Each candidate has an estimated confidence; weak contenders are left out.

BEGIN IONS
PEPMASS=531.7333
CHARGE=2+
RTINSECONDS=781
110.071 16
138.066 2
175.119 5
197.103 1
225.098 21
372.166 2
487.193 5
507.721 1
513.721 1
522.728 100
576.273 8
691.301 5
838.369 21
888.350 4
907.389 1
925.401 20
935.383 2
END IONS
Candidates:
* HSFDGSAADR (secure, 99%)
Modified residues: none
Matched intensity: 97%
Bond coverage: 5 of 9
Measured neutral mass: 1061.452 Da
Order not shown by the fragments: G5-D9
Fragment matches: y1 = 175.119, y6 = 576.273, y7 = 691.301, y8 = 838.369, y9 = 925.401, b2 = 225.098, b3 = 372.166, b4 = 487.193, b9 = 888.350, y9-H2O = 907.389, a2 = 197.103, precursor-H2O++ = 522.728, imm(H) = 110.071

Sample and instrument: The sample: run type: standard. Fragmentation was carried out by HCD. Material: synthetic peptides.